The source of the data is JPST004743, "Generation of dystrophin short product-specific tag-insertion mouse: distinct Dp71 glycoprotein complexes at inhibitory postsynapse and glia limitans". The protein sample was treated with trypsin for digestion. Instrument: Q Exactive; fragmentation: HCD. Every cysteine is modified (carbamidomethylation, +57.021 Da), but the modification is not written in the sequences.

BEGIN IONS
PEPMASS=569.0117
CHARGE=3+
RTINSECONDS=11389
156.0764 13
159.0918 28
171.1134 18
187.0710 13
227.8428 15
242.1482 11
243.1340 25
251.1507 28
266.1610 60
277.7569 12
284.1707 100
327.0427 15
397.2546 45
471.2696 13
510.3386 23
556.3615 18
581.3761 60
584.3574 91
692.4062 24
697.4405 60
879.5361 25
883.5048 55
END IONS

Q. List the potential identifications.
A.
1. KWVGILEGLQAILHK (confidence 0.99)

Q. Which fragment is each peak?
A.
imm W	159.0918
internal GI	171.1134
internal EG	187.0710
internal LQ	242.1482
internal LE	243.1340
internal LH	251.1507
y2-H2O	266.1610
y2	284.1707
y3	397.2546
b4	471.2696
y4	510.3386
a5	556.3615
y5	581.3761
b5	584.3574
y6-NH3	692.4062
b6	697.4405
y8	879.5361
b8	883.5048